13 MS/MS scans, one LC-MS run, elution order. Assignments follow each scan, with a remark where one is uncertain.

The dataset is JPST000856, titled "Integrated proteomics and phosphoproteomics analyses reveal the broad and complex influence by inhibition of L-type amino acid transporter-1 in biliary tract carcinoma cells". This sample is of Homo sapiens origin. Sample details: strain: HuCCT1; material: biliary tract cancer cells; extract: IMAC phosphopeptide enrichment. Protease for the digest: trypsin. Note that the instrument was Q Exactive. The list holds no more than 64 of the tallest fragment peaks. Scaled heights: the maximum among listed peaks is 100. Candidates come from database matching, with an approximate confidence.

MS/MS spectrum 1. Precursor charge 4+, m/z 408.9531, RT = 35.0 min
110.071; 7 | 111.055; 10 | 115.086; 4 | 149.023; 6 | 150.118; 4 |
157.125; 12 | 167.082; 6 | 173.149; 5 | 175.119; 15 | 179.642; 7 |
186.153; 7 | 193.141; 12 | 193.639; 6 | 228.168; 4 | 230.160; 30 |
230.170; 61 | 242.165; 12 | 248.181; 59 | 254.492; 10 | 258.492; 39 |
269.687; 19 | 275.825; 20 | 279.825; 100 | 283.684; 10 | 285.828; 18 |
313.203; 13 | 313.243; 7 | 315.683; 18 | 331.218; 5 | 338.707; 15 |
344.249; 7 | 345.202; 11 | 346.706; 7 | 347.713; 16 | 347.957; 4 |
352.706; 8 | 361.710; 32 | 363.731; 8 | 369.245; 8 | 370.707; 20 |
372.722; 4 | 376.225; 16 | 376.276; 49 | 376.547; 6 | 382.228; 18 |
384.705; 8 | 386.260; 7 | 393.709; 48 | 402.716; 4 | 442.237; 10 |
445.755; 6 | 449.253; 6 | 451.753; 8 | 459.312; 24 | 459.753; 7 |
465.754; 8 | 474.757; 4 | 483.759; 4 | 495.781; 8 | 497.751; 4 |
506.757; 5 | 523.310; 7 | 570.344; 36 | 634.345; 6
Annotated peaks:
  376.276 y1 +K[TMT6plex]
  523.310 y2 +M[Oxidation]
  193.639 b1²⁺ +[TMT6plex]-R
  242.165 b2²⁺ +P
  315.683 b3²⁺ +M[Oxidation]
  459.312 y2-CH4SO
  634.345 y3-H2O
  393.709 b5-H3PO4²⁺
  442.237 b6-H3PO4²⁺
  506.757 b7-H3PO4²⁺
  230.170 whole tag
Plausible peptides:
1. [TMT6plex]-RPM[Oxidation]SS[Phospho]PEM[Oxidation]K[TMT6plex], 80%
2. [TMT6plex]-RPM[Oxidation]S[Phospho]SPEM[Oxidation]K[TMT6plex], 15%
The doubt is over which residue is modified.
Protein match: Host cell factor 1 (HCFC1, P51610)

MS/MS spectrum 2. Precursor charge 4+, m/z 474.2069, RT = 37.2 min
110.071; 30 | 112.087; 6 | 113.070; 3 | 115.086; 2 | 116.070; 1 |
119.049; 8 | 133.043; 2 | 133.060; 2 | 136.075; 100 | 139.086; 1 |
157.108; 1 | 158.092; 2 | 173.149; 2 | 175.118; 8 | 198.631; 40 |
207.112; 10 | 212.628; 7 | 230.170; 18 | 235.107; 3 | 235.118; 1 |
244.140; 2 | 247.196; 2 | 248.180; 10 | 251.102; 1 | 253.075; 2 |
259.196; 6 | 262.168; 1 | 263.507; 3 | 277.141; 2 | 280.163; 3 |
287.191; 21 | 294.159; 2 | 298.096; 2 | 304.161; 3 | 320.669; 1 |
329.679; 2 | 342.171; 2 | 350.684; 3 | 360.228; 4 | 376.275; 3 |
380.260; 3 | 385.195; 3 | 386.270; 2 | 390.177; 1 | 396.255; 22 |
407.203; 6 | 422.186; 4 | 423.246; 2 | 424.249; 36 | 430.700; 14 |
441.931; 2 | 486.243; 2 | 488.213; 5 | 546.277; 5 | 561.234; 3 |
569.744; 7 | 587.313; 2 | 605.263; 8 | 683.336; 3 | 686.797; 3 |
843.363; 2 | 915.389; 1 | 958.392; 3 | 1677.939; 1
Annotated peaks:
  175.118 y1 +R
  287.191 b1 +[TMT6plex]-G
  424.249 b2 +H
  212.628 b2²⁺
  587.313 b3 +Y
  294.159 b3²⁺
  329.679 b4²⁺ +A
  157.108 y1-H2O
  158.092 y1-NH3
  244.140 y2-H3PO4
  407.203 y3-H3PO4
  350.684 y5-H3PO4²⁺
  430.700 y6-H3PO4²⁺
  488.213 y7-H3PO4²⁺
  569.744 y8-H3PO4²⁺
  605.263 y9-H3PO4²⁺
  259.196 a1
  396.255 a2
  207.112 YA-CO internal
  235.107 YA internal
  298.096 C[Carbamidomethyl]H internal
  110.071 imm(H)
  112.087 imm(R-NH3)
  133.043 imm(C(cam))
  136.075 imm(Y)
  230.170 whole tag
Plausible peptides:
1. [TMT6plex]-GHYAYDC[Carbamidomethyl]HRYS[Phospho]R, 99%
Explained intensity: 70% | Protein match: Serine/arginine-rich splicing factor 7 (SRSF7, Q16629)

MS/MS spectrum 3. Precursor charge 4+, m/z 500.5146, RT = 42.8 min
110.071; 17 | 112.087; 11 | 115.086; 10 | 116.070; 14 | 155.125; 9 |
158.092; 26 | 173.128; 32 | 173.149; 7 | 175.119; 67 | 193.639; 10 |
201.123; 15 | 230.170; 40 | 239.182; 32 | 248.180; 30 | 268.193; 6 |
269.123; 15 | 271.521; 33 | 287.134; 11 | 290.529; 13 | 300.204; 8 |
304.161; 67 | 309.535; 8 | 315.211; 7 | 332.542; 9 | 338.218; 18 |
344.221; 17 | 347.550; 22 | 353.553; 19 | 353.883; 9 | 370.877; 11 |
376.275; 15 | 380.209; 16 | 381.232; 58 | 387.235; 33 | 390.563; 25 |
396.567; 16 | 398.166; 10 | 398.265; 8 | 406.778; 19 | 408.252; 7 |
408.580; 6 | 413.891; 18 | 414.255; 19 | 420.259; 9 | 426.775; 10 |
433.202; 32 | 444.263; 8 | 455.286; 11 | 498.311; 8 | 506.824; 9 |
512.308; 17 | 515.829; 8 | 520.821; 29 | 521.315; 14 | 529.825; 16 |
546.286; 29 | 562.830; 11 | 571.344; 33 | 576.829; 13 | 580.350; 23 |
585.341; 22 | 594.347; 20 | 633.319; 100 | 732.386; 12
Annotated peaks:
  175.119 y1 +R
  304.161 y2 +E
  433.202 y3 +E
  546.286 y4 +I
  633.319 y5 +S
  732.386 y6 +V
  193.639 b1²⁺ +[TMT6plex]-R
  380.209 b6³⁺
  158.092 y1-NH3
  287.134 y2-NH3
  406.778 b3-H3PO4²⁺
  520.821 b6-H3PO4²⁺
  585.341 b7-H3PO4²⁺
  112.087 imm(R-NH3)
  230.170 whole tag
Plausible peptides:
1. [TMT6plex]-RK[TMT6plex]S[Phospho]GGNEVSIEER, 99%
Explained intensity: 39% | Protein match: WD repeat-containing protein 43 (WDR43, Q15061)

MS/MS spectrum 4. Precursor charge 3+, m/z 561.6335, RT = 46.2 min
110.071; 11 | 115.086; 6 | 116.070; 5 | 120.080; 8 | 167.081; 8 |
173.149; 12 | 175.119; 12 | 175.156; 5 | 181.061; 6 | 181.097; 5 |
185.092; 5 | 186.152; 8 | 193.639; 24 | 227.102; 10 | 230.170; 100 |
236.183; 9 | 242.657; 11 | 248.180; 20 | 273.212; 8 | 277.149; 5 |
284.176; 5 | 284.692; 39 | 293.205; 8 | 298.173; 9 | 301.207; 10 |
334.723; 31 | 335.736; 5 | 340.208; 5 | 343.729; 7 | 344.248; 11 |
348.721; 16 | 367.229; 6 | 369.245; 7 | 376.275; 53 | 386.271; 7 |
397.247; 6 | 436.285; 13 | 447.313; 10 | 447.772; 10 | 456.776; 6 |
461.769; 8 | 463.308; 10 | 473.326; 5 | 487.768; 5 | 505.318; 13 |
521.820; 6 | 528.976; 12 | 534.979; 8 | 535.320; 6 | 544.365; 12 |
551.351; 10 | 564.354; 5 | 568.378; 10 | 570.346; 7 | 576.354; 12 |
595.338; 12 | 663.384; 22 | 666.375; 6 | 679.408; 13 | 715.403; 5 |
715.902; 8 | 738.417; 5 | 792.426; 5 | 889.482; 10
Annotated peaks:
  376.275 y1 +K[TMT6plex]
  505.318 y2 +E
  576.354 y3 +A
  663.384 y4 +S
  792.426 y5 +E
  889.482 y6 +P
  386.271 b1 +[TMT6plex]-R
  193.639 b1²⁺
  568.378 b3-H3PO4
  284.692 b3-H3PO4²⁺
  348.721 b4-H3PO4²⁺
  397.247 b5-H3PO4²⁺
  461.769 b6-H3PO4²⁺
  528.976 p-H3PO4³⁺
  230.170 whole tag
Plausible peptides:
1. [TMT6plex]-RLS[Phospho]QPESAEK[TMT6plex], 99%
Explained intensity: 45% | Protein match: Apoptotic chromatin condensation inducer in the nucleus (ACIN1, Q9UKV3)

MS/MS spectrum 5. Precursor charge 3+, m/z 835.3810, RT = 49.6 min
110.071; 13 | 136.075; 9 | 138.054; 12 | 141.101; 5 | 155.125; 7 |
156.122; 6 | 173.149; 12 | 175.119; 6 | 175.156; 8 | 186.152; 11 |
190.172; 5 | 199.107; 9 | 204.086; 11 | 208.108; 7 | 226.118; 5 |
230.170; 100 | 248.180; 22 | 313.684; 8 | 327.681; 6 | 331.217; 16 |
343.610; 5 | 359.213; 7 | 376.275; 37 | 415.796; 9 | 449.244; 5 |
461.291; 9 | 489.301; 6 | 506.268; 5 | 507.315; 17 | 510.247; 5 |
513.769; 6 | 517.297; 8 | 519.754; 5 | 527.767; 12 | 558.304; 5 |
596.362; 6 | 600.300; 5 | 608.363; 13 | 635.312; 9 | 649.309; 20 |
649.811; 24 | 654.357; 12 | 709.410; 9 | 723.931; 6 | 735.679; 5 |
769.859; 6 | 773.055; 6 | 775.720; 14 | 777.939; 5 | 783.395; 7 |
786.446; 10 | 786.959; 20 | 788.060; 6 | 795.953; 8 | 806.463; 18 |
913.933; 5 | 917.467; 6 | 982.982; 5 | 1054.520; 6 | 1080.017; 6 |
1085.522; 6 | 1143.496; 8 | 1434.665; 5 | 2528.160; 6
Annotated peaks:
  376.275 y1 +K[TMT6plex]
  507.315 y2 +M
  608.363 y3 +T
  709.410 y4 +T
  806.463 y5 +P
  331.217 b1 +[TMT6plex]-T
  517.297 b2 +W
  654.357 b3 +H
  327.681 b3²⁺
  783.395 b4 +E
  1054.520 b6 +RD
  527.767 b6²⁺
  649.309 b8²⁺ +QD
  489.301 a2
  110.071 imm(H)
  230.170 whole tag
  649.811 b8²⁺ iso1
Plausible peptides:
1. [TMT6plex]-TWHERDQDM[Oxidation]SS[Phospho]PTTMK[TMT6plex], 80%
2. [TMT6plex]-TWHERDQDM[Oxidation]S[Phospho]SPTTMK[TMT6plex], 20%
The doubt is over which residue is modified.
Protein match: Nuclear factor 1 B-type (NFIB, O00712)

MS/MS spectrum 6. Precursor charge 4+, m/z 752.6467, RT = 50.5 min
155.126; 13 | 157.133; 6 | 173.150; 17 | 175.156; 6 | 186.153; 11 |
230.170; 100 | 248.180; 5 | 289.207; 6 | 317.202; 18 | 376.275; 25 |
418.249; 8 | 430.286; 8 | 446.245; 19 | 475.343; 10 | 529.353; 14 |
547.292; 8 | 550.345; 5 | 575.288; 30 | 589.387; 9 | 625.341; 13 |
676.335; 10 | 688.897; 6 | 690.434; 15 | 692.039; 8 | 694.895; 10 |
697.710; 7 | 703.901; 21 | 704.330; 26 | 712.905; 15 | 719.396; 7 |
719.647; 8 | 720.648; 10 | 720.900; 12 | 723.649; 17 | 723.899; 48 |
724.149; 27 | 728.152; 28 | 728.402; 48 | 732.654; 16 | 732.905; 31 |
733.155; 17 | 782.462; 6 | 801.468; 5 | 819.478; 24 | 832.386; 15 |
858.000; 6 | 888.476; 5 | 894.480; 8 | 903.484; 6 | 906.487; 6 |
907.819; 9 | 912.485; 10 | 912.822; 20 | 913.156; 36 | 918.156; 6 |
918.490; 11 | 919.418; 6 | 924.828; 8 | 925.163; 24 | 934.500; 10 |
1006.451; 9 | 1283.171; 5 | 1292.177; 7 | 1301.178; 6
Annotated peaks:
  376.275 y1 +K[TMT6plex]
  475.343 y2 +V
  589.387 y3 +N
  690.434 y4 +T
  819.478 y5 +E
  934.500 y6 +D
  550.345 y8³⁺ +K[TMT6plex]K[TMT6plex]
  317.202 b1 +[TMT6plex]-S
  446.245 b2 +E
  575.288 b3 +E
  704.330 b4 +E
  832.386 b5 +Q
  919.418 b6 +S
  1006.451 b7 +S
  801.468 y5-H2O
  289.207 a1
  418.249 a2
  547.292 a3
  676.335 a4
  728.152 p-H3PO4⁴⁺
  230.170 whole tag
  728.402 p-H3PO4⁴⁺ iso1
Plausible peptides:
1. [TMT6plex]-SEEEQSSSS[Phospho]VK[TMT6plex]K[TMT6plex]DETNVK[TMT6plex], 50%
2. [TMT6plex]-SEEEQSSS[Phospho]SVK[TMT6plex]K[TMT6plex]DETNVK[TMT6plex], 45%
3. [TMT6plex]-SEEEQSS[Phospho]SSVK[TMT6plex]K[TMT6plex]DETNVK[TMT6plex], 5%
The doubt is over which residue is modified.
Protein match: Heterogeneous nuclear ribonucleoproteins C1/C2 (HNRNPC, P07910)

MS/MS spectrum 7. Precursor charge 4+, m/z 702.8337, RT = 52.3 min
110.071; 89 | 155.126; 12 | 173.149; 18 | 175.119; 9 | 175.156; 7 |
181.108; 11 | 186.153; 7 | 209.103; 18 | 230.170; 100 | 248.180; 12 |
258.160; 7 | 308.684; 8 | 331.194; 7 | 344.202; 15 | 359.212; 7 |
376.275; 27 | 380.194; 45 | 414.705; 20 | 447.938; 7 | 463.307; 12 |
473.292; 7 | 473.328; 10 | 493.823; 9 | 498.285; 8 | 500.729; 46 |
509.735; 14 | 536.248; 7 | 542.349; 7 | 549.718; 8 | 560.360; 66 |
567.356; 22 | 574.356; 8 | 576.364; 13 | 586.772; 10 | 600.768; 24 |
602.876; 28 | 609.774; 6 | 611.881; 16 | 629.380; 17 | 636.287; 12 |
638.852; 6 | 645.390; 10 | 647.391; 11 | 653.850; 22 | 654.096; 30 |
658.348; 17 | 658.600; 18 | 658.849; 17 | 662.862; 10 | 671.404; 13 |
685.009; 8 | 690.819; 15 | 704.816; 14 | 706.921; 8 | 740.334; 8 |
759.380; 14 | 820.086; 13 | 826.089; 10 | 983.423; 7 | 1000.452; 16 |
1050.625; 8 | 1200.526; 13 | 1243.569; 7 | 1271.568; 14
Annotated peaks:
  376.275 y1 +K[TMT6plex]
  463.307 y2 +S
  560.360 y3 +P
  359.212 b1 +[TMT6plex]-E
  258.160 b2²⁺ +R
  759.380 b4 +ED
  380.194 b4²⁺
  549.718 b7²⁺ +S[Phospho]GD
  542.349 y3-H2O
  629.380 y4-H3PO4
  493.823 y5-H3PO4²⁺
  567.356 y6-H3PO4²⁺
  602.876 y7-H3PO4²⁺
  671.404 y8-H3PO4²⁺
  706.921 y9-H3PO4²⁺
  498.285 b2-NH3
  414.705 b5-H3PO4²⁺
  1000.452 b7-H3PO4
  500.729 b7-H3PO4²⁺
  536.248 b8-H3PO4²⁺
  1200.526 b9-H3PO4
  600.768 b9-H3PO4²⁺
  1271.568 b10-H3PO4
  636.287 b10-H3PO4²⁺
  704.816 b11-H3PO4²⁺
  740.334 b12-H3PO4²⁺
  181.108 AH-CO internal
  209.103 AH internal
  110.071 imm(H)
  230.170 whole tag
Plausible peptides:
1. [TMT6plex]-EREDS[Phospho]GDAEAHAFK[TMT6plex]S[Phospho]PSK[TMT6plex], 99%
Explained intensity: 64% | Protein match: Bromodomain-containing protein 7 (BRD7, Q9NPI1)

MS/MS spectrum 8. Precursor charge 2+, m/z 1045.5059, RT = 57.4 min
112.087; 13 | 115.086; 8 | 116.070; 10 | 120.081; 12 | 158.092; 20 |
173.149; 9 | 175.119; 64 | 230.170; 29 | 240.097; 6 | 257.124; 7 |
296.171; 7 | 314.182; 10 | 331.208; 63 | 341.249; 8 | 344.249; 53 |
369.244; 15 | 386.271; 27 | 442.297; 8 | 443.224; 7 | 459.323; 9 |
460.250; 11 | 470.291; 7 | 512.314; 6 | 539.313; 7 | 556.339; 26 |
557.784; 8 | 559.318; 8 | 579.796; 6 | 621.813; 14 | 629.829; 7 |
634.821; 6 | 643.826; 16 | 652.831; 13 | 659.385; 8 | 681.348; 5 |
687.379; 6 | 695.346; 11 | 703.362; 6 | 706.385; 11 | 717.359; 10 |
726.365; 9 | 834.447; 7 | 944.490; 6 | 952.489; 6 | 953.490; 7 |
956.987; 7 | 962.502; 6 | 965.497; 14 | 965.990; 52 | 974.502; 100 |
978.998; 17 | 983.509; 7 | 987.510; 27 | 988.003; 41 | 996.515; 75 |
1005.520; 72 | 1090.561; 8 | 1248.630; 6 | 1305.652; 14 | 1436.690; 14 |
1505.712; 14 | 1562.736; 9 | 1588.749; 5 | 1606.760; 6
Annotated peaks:
  175.119 y1 +R
  331.208 y3 +GV
  460.250 y4 +E
  559.318 y5 +V
  706.385 y6 +F
  834.447 y7 +Q
  962.502 y8 +Q
  1090.561 y9 +Q
  1248.630 y11 +GT
  1305.652 y12 +G
  1436.690 y13 +M
  386.271 b1 +[TMT6plex]-R
  158.092 y1-NH3
  314.182 y3-NH3
  443.224 y4-NH3
  944.490 y8-H2O
  1505.712 y14-H3PO4
  1606.760 y15-H3PO4
  470.291 b2-NH3
  556.339 b3-H3PO4
  687.379 b4-H3PO4
  579.796 b9-H3PO4²⁺
  643.826 b10-H3PO4²⁺
  717.359 b11-H3PO4²⁺
  459.323 a2
  996.515 p-H3PO4²⁺
  257.124 QQ internal
  112.087 imm(R-NH3)
  120.081 imm(F)
  230.170 whole tag
Plausible peptides:
1. [TMT6plex]-RTS[Phospho]MGGTQQQFVEGVR, 98%
Explained intensity: 47% | Protein match: Catenin beta-1 (CTNNB1, P35222)

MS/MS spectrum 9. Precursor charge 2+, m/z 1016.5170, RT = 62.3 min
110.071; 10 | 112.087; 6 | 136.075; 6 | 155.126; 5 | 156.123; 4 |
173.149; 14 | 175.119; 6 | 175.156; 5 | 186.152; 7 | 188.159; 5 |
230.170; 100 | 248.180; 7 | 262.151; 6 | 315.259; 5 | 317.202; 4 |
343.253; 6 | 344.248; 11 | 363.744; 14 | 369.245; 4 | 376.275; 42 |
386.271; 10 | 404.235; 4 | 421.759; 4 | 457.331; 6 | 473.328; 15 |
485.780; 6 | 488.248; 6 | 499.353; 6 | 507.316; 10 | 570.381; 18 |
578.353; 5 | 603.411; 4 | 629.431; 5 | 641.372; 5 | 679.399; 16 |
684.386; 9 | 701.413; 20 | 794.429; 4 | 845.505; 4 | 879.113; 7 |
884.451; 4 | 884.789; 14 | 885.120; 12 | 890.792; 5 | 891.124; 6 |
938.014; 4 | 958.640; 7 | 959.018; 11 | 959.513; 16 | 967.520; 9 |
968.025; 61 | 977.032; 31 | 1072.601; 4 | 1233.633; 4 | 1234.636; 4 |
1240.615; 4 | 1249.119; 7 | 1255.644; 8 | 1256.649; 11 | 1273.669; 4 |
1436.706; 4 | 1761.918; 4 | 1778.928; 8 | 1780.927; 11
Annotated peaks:
  376.275 y1 +K[TMT6plex]
  507.316 y2 +M
  578.353 y3 +A
  679.399 y4 +T
  794.429 y5 +D
  343.253 b1 +[TMT6plex]-L
  499.353 b2 +R
  701.413 b4 +SD
  1233.633 y10-H3PO4
  684.386 b4-NH3
  1255.644 b10-H3PO4
  315.259 a1
  967.520 p-H3PO4²⁺
  112.087 imm(R-NH3)
  230.170 whole tag
  1234.636 y10-H3PO4 iso1
  1256.649 b10-H3PO4 iso1
Plausible peptides:
1. [TMT6plex]-LRSDAGLES[Phospho]DTAMK[TMT6plex], 99%
Explained intensity: 39% | Protein match: Nucleolar RNA helicase 2 (DDX21, Q9NR30)

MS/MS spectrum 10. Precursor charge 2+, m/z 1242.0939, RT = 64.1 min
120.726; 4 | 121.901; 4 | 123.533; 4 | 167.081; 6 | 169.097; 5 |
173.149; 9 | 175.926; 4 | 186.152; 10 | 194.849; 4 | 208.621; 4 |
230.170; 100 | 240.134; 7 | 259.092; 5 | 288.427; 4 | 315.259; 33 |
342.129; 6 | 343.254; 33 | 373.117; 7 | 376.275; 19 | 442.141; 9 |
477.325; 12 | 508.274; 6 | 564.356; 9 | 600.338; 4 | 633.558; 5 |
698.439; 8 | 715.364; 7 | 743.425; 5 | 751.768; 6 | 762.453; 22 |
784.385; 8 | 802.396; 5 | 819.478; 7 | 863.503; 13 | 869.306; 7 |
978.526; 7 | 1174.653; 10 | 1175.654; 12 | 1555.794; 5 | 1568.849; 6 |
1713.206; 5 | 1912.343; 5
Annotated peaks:
  376.275 y1 +K[TMT6plex]
  477.325 y2 +T
  564.356 y3 +S
  762.453 y5 +PT
  863.503 y6 +T
  978.526 y7 +D
  1174.653 y9 +PV
  343.254 b1 +[TMT6plex]-I
  600.338 b3 +PC[Carbamidomethyl]
  715.364 b4 +D
  802.396 b5 +S
  784.385 b5-H2O
  315.259 a1
  373.117 PC[Carbamidomethyl]D internal
  230.170 whole tag
  1175.654 y9 iso1
Plausible peptides:
1. [TMT6plex]-IPC[Carbamidomethyl]DSPQS[Phospho]DPVDTPTSTK[TMT6plex], 75%
2. [TMT6plex]-IPC[Carbamidomethyl]DS[Phospho]PQSDPVDTPTSTK[TMT6plex], 25%
The doubt is over which residue is modified.
Protein match: Proliferation marker protein Ki-67 (MKI67, P46013)

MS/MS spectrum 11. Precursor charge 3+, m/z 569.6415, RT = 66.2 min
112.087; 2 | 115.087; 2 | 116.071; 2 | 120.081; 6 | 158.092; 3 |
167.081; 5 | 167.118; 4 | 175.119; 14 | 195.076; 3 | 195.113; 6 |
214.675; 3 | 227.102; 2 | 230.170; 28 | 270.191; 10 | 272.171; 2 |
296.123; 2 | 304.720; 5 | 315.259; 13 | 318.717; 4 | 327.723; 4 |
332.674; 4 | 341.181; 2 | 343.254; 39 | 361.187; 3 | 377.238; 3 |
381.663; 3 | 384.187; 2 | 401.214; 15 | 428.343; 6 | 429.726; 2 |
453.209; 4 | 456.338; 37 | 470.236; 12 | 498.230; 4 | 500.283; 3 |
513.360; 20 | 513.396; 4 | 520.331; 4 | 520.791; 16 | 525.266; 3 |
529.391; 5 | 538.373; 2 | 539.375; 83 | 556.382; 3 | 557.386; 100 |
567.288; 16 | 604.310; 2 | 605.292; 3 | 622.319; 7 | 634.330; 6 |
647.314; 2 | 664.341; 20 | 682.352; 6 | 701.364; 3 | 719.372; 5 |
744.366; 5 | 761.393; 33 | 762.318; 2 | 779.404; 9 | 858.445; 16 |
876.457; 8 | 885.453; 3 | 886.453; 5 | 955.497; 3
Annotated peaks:
  175.119 y1 +R
  401.214 y3 +PE
  762.318 y6 +PPS[Phospho]
  381.663 y6²⁺
  343.254 b1 +[TMT6plex]-L
  456.338 b2 +I
  557.386 b3 +T
  158.092 y1-NH3
  384.187 y3-NH3
  470.236 y4-H3PO4
  567.288 y5-H3PO4
  664.341 y6-H3PO4
  332.674 y6-H3PO4²⁺
  761.393 y7-H3PO4
  858.445 y8-H3PO4
  429.726 y8-H3PO4²⁺
  955.497 y9-H3PO4
  539.375 b3-H2O
  315.259 a1
  428.343 a2
  529.391 a3
  167.118 PP-CO internal
  195.113 PP internal
  227.102 PE internal
  112.087 imm(R-NH3)
  230.170 whole tag
Plausible peptides:
1. [TMT6plex]-LITPPPPPPS[Phospho]PER, 99%
Explained intensity: 72% | Protein match: Proline-rich protein 11 (PRR11, Q96HE9)

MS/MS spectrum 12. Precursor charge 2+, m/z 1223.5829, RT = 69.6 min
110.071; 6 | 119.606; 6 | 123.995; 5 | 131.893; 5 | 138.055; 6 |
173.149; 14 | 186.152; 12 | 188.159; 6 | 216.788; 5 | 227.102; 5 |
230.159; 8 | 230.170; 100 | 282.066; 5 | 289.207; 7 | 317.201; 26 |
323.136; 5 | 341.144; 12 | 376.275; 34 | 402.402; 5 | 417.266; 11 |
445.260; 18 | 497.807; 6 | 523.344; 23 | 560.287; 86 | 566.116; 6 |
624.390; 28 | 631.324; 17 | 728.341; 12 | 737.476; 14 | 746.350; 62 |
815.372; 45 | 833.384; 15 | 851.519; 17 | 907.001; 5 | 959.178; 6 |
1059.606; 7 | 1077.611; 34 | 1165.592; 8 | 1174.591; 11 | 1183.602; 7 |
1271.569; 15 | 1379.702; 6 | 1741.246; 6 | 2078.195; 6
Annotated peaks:
  376.275 y1 +K[TMT6plex]
  523.344 y2 +F
  624.390 y3 +T
  737.476 y4 +L
  851.519 y5 +N
  1077.611 y7 +PE
  317.201 b1 +[TMT6plex]-S
  445.260 b2 +Q
  560.287 b3 +D
  631.324 b4 +A
  746.350 b5 +D
  833.384 b6 +S
  1059.606 y7-H2O
  728.341 b5-H2O
  815.372 b6-H2O
  1271.569 b12-H3PO4
  289.207 a1
  417.266 a2
  1174.591 p-H3PO4²⁺
  227.102 PE internal
  323.136 PEN-H2O internal
  341.144 PEN internal
  230.170 whole tag
Plausible peptides:
1. [TMT6plex]-SQDADSPGS[Phospho]SGAPENLTFK[TMT6plex], 45%
2. [TMT6plex]-SQDADSPGSS[Phospho]GAPENLTFK[TMT6plex], 45%
3. [TMT6plex]-SQDADS[Phospho]PGSSGAPENLTFK[TMT6plex], 10%
The doubt is over which residue is modified.
Protein match: Afadin (AFDN, P55196)

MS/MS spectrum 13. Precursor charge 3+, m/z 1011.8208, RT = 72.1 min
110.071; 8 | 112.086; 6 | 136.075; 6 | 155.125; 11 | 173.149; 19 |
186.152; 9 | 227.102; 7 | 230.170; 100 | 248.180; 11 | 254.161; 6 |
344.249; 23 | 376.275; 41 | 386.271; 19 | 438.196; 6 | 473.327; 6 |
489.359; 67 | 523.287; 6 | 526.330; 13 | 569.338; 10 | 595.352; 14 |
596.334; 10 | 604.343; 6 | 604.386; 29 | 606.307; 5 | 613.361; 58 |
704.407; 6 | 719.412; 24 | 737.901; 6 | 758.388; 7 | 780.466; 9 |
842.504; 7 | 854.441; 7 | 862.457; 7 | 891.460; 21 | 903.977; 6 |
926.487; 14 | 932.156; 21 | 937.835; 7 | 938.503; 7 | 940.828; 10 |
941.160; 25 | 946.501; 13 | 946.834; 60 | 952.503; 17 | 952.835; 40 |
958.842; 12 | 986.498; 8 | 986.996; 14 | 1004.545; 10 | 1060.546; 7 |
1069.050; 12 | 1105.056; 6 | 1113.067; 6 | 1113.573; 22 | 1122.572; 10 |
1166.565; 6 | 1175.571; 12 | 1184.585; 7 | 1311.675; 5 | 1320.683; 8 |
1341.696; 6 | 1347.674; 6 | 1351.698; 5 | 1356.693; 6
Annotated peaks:
  376.275 y1 +K[TMT6plex]
  489.359 y2 +L
  604.386 y3 +D
  719.412 y4 +D
  891.460 y6 +GD
  1004.545 y7 +L
  386.271 b1 +[TMT6plex]-R
  604.343 b9²⁺
  526.330 b3-H2O
  613.361 b4-H2O
  737.901 b13-NH3²⁺
  438.196 PPEGG internal
  112.086 imm(R-NH3)
  136.075 imm(Y)
  230.170 whole tag
Plausible peptides:
1. [TMT6plex]-RGTSPRPPEGGLGY[Phospho]S[Phospho]QLGDDDLK[TMT6plex], 55%
2. [TMT6plex]-RGTS[Phospho]PRPPEGGLGYS[Phospho]QLGDDDLK[TMT6plex], 25%
3. [TMT6plex]-RGTS[Phospho]PRPPEGGLGY[Phospho]SQLGDDDLK[TMT6plex], 5%
The doubt is over which residue is modified.